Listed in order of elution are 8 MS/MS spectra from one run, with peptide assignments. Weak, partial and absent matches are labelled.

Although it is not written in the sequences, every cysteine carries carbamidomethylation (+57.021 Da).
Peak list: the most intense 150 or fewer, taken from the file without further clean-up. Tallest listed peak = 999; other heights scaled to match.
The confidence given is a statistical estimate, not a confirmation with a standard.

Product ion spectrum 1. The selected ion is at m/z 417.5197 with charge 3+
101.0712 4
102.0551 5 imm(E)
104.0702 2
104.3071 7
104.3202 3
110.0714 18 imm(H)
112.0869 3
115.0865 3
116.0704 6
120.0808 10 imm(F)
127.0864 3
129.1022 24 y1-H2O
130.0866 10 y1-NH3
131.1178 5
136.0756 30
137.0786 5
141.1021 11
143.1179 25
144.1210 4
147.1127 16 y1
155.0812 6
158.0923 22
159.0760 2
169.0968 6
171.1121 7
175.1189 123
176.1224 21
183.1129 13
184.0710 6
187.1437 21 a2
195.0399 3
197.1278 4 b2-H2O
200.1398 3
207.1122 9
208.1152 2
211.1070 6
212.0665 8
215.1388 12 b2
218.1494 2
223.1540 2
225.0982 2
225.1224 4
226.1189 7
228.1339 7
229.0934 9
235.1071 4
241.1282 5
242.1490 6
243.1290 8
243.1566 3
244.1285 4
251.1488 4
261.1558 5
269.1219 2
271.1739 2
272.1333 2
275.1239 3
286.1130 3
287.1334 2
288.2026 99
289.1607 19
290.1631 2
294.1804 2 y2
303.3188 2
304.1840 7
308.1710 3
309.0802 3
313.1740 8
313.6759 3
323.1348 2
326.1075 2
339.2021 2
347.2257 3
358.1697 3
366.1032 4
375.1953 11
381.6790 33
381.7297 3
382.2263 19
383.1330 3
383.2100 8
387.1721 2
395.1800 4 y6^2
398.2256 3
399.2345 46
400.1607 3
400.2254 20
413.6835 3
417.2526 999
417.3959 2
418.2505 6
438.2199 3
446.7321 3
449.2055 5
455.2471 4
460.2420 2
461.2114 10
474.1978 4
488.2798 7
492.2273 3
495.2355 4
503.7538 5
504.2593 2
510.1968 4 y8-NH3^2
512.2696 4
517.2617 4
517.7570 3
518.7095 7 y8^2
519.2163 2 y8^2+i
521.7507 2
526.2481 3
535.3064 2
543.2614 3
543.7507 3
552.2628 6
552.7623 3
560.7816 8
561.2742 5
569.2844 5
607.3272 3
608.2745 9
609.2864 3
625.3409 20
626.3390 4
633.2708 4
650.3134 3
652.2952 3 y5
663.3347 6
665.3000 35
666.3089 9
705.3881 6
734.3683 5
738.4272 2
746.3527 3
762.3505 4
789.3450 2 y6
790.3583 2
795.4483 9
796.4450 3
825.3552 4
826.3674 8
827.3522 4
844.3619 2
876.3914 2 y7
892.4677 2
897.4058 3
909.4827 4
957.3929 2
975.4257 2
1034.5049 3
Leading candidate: TLCSHDENFK
Match probability: 55%

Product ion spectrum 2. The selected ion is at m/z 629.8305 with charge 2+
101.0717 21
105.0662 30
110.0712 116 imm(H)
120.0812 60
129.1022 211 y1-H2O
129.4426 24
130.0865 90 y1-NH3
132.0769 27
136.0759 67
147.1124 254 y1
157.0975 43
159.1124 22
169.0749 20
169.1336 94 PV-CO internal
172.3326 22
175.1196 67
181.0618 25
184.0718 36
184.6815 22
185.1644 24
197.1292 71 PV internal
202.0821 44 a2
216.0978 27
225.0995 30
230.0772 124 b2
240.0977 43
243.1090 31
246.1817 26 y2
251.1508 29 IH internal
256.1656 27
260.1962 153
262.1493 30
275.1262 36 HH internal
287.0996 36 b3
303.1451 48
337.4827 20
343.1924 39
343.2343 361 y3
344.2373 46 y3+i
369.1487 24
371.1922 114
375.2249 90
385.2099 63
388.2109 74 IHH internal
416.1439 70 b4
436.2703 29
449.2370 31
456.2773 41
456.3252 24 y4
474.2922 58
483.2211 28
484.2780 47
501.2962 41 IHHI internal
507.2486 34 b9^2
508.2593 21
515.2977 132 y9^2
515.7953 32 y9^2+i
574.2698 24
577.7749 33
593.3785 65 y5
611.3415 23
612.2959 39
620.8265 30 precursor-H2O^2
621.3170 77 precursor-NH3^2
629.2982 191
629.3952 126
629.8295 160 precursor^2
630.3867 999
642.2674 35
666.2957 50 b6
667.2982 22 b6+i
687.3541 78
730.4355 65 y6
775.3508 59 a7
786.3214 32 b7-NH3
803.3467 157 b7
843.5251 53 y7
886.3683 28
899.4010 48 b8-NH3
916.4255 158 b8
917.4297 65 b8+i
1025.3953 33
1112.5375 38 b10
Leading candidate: NDGEIHHIPVK
Match probability: 99%

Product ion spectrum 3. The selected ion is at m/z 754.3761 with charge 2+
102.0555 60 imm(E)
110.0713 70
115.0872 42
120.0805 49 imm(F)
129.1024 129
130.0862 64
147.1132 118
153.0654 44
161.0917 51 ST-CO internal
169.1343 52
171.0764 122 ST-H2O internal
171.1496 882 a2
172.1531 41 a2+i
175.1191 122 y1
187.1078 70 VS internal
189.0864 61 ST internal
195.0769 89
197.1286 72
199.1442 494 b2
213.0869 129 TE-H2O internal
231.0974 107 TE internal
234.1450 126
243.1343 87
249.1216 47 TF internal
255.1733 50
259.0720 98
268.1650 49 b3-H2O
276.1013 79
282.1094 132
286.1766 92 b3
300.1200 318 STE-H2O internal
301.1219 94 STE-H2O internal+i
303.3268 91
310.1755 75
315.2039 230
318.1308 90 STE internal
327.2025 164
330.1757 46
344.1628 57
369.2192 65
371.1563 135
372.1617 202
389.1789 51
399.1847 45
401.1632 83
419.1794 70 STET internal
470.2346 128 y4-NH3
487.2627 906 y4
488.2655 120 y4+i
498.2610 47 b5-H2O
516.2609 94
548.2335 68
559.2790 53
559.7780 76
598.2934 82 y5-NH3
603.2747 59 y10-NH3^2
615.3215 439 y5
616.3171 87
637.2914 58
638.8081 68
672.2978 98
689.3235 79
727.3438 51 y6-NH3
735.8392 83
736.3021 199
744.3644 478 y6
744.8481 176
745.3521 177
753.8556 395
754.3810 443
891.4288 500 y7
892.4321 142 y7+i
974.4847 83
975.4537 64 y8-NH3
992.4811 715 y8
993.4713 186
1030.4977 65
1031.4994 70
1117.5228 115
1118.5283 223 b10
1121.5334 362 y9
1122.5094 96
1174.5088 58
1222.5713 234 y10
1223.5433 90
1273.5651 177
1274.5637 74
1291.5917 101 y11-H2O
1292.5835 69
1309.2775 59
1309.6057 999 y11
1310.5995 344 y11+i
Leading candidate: VVSTETFEQPSQR
Match probability: 99%

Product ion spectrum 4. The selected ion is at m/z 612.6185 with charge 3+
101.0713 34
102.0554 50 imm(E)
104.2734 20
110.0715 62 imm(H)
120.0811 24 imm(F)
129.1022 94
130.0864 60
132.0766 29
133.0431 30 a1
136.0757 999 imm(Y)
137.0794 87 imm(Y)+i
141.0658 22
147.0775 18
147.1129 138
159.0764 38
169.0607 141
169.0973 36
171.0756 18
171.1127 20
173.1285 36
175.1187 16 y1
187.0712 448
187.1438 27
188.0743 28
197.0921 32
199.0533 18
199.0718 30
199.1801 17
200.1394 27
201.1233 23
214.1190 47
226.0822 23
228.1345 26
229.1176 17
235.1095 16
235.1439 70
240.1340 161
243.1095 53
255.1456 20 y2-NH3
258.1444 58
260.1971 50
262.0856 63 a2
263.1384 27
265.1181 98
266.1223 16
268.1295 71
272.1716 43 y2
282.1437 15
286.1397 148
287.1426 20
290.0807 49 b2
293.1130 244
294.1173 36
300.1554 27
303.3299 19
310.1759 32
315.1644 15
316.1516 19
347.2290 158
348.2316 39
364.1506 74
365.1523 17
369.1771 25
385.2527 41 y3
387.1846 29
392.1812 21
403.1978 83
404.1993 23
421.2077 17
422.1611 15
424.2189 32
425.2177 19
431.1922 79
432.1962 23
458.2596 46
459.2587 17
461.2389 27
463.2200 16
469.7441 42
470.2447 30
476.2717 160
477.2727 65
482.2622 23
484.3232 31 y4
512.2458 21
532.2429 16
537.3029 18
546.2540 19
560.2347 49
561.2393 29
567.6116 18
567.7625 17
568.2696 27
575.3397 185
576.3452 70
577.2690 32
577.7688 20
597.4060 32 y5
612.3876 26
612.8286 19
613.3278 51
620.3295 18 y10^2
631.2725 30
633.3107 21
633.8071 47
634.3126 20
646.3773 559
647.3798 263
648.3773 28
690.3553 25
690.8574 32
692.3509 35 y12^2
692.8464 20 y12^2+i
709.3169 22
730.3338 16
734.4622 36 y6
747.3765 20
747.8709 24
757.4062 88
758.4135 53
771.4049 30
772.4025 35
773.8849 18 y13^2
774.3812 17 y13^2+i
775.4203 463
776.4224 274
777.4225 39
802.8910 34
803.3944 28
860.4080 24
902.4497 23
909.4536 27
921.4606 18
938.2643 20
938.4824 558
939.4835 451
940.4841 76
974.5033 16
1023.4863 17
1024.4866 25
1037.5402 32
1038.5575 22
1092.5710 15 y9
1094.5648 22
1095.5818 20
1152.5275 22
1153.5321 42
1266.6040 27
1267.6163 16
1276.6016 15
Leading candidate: CEYGSFDNEHLVLPR
Match probability: 90%

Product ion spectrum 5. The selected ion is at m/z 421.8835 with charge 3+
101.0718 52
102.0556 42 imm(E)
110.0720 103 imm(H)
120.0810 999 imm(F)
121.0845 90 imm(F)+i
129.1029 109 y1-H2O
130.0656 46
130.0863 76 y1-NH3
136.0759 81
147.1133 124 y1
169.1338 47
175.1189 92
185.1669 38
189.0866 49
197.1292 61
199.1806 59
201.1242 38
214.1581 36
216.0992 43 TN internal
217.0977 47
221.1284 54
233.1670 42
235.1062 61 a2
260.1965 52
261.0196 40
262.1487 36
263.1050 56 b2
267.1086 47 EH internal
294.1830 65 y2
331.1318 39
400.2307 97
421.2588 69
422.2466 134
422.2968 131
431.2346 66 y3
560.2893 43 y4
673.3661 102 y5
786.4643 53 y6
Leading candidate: FDTNLLEHFK
Match probability: 99%

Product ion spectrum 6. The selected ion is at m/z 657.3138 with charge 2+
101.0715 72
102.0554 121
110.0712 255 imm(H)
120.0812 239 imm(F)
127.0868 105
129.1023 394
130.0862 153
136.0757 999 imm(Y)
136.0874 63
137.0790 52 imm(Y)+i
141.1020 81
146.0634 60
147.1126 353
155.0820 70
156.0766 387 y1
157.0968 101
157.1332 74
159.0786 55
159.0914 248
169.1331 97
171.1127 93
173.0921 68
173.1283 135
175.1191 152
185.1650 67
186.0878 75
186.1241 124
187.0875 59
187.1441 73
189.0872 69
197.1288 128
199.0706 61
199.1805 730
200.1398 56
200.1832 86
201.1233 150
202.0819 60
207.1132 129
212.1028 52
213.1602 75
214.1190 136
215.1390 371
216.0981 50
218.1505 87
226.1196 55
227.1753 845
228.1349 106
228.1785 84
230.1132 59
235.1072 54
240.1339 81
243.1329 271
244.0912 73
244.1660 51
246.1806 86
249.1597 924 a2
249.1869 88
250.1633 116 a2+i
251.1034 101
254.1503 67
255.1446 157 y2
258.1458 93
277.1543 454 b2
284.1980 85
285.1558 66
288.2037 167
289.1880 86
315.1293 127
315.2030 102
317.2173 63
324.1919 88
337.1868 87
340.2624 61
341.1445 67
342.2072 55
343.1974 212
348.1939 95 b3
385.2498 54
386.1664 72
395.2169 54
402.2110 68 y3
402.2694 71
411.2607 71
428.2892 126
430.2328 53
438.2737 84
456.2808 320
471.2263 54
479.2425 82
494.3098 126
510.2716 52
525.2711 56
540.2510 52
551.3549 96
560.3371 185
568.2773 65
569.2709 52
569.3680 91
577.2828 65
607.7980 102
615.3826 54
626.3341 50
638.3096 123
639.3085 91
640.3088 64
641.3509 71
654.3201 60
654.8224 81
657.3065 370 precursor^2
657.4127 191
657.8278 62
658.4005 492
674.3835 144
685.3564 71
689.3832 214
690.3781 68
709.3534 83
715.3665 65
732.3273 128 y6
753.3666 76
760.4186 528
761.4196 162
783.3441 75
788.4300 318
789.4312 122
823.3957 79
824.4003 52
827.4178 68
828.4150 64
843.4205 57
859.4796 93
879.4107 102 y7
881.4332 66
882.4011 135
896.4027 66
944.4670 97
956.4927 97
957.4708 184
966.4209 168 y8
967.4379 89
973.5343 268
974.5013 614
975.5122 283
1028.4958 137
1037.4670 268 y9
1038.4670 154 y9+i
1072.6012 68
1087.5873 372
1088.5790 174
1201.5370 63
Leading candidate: IYASFNDTFVH
Match probability: 85%

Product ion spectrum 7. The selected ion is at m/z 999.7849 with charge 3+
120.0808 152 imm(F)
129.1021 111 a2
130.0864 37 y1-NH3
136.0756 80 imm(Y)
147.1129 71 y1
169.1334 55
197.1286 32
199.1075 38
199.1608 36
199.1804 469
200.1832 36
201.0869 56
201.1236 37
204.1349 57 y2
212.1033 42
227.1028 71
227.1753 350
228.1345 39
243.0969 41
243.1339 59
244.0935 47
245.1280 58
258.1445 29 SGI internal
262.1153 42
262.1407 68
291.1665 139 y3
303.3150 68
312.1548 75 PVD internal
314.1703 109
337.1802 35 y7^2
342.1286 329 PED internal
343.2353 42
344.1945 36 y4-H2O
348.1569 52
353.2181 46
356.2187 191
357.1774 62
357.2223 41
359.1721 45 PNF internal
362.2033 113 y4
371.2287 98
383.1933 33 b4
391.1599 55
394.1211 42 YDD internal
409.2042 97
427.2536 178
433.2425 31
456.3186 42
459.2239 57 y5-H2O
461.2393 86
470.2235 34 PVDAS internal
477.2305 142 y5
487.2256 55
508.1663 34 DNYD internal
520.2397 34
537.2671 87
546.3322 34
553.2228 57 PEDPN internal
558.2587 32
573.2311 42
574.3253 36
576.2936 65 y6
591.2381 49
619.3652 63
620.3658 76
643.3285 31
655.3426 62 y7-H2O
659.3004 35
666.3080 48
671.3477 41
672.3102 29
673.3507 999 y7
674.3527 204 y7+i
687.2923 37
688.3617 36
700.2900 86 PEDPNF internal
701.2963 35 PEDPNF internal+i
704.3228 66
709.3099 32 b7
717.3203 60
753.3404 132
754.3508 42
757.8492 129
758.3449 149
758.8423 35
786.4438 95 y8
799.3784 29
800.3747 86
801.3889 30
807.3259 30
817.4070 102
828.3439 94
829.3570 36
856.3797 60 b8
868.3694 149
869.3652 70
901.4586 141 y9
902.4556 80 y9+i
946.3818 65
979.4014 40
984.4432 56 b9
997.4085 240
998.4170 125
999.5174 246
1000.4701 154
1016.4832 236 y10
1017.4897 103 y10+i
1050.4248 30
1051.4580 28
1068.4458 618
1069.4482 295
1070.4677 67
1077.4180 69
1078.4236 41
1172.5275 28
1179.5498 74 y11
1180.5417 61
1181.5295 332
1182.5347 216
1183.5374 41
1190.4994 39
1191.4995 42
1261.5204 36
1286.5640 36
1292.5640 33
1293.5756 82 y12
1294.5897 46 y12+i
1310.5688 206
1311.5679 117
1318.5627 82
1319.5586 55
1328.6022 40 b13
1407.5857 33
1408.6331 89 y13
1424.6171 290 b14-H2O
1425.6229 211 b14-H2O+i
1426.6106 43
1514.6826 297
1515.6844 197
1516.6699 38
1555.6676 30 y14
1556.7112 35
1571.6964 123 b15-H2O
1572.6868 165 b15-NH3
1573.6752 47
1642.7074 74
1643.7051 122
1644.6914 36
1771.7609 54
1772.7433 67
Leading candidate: GVPEDPNFQSSGINFDNYDDIPVDASGK
Match probability: 99%

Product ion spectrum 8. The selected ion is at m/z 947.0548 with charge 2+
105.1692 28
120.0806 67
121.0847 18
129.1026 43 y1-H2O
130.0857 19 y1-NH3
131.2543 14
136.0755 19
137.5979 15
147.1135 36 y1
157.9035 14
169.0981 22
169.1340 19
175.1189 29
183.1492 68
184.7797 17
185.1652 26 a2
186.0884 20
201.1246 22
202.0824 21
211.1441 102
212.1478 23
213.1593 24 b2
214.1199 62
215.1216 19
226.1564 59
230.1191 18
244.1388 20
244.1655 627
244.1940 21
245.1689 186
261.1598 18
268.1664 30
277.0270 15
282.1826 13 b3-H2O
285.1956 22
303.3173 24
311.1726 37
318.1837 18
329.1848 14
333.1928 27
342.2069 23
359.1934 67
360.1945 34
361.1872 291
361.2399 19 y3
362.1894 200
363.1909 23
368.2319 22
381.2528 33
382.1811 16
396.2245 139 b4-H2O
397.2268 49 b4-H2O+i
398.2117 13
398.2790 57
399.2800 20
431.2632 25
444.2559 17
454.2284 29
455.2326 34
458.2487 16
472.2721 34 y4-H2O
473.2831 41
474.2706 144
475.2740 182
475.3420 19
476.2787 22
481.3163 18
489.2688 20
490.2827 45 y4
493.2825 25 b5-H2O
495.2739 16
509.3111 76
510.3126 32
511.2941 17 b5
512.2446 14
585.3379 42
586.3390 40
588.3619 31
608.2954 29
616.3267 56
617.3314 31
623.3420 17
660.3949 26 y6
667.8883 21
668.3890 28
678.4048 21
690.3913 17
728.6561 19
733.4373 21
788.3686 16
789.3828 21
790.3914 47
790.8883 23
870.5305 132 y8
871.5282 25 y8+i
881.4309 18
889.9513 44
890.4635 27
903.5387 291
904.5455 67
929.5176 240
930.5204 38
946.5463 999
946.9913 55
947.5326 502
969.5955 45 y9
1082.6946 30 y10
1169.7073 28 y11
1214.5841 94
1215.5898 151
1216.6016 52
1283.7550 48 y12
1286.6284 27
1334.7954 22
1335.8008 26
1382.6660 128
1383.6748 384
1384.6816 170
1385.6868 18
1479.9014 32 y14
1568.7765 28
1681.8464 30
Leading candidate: VISNPVNSLVPIAVETLK
Match probability: 90%

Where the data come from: The protein sample was treated with trypsin for digestion. Fragmentation was carried out by HCD.